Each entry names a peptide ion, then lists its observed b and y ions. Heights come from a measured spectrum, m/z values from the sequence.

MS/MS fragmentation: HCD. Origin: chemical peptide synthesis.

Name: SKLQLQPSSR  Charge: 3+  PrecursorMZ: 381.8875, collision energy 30
#1 '175.119','15' = y(1)
#2 '216.134','7' = b(2)
#3 '223.622','7' = y(4)^2
#4 '229.142','2' = b(4)^2
#5 '262.151','4' = y(2)
#6 '329.218','4' = b(3)
#7 '349.183','12' = y(3)
#8 '398.240','2' = b(7)^2
#9 '446.236','100' = y(4)
#10 '457.277','14' = b(4)
#11 '570.361','7' = b(5)
#12 '574.294','3' = y(5)

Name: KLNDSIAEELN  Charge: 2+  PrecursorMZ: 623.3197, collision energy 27
#1 '133.061','100' = y(1)
#2 '242.186','2' = b(2)
#3 '246.145','41' = y(2)
#4 '356.229','3' = b(3)
#5 '371.708','5' = b(7)^2
#6 '375.187','6' = y(3)
#7 '436.230','10' = b(8)^2
#8 '471.256','6' = b(4)
#9 '500.751','19' = b(9)^2
#10 '504.230','3' = y(4)
#11 '557.293','3' = b(10)^2
#12 '558.288','3' = b(5)
#13 '575.267','5' = y(5)
#14 '671.372','25' = b(6)
#15 '742.409','21' = b(7)
#16 '871.452','31' = b(8)
#17 '1000.495','79' = b(9)
#18 '1113.579','36' = b(10)

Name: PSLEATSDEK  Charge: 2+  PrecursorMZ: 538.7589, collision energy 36
#1 '147.113','21' = y(1)
#2 '185.092','77' = b(2)
#3 '276.155','50' = y(2)
#4 '298.176','17' = b(3)
#5 '391.182','20' = y(3)
#6 '427.219','21' = b(4)
#7 '478.214','39' = y(4)
#8 '498.256','8' = b(5)
#9 '579.262','42' = y(5)
#10 '650.299','69' = y(6)
#11 '779.342','63' = y(7)
#12 '801.362','7' = b(8)
#13 '892.426','57' = y(8)
#14 '979.458','100' = y(9)

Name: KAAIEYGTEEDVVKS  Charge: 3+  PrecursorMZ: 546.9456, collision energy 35
#1 '106.050','16' = y(1)
#2 '200.139','5' = b(2)
#3 '216.644','2' = y(4)^2
#4 '234.145','100' = y(2)
#5 '271.176','9' = b(3)
#6 '333.213','37' = y(3)
#7 '338.687','2' = b(6)^2
#8 '384.261','35' = b(4)
#9 '417.721','5' = b(8)^2
#10 '432.282','16' = y(4)
#11 '513.303','91' = b(5)
#12 '547.309','49' = y(5)
#13 '676.366','60' = b(6)
#14 '733.388','28' = b(7)
#15 '805.394','26' = y(7)
#16 '834.436','16' = b(8)
#17 '906.441','12' = y(8)
#18 '963.478','23' = b(9)
#19 '1207.548','14' = b(11)

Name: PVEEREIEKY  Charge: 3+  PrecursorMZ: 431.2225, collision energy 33
#1 '182.081','100' = y(1)
#2 '197.128','35' = b(2)
#3 '306.161','4' = b(5)^2
#4 '310.176','46' = y(2)
#5 '326.171','7' = b(3)
#6 '370.682','22' = b(6)^2
#7 '427.224','13' = b(7)^2
#8 '439.219','6' = y(3)
#9 '483.748','13' = y(7)^2
#10 '491.746','16' = b(8)^2
#11 '548.269','42' = y(8)^2
#12 '597.804','51' = y(9)^2
#13 '611.315','8' = b(5)
#14 '740.357','23' = b(6)
#15 '853.441','18' = b(7)
#16 '966.489','7' = y(7)
#17 '982.484','29' = b(8)
#18 '1095.532','6' = y(8)